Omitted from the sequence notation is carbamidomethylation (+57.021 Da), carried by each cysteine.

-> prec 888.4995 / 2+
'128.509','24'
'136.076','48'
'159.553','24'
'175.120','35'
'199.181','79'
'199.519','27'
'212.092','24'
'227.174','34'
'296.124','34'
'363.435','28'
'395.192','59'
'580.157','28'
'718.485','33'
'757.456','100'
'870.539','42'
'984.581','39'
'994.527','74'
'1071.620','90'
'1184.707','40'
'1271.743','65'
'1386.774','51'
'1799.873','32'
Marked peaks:
ion	m/z
immonium Y	136.076
y1	175.120
a2	199.181
b2	227.174
y7	757.456
y8	870.539
y9	984.581
y10	1071.620
y11	1184.707
y12	1271.743
y13	1386.774
Candidates:
1. LLYDSLSNLGVLEIAR (confidence 0.99)
PTMs: none
Chemical formula: C80H134N20O25
Monoisotopic mass: 1774.9829 Da
Share of listed intensity explained: 62%
Bonds covered: 9 of 15
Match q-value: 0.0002
Measured neutral mass: 1774.984 Da

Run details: Proteins were cut into peptides with trypsin. Instrument used: Q Exactive. Fragmentation used: HCD.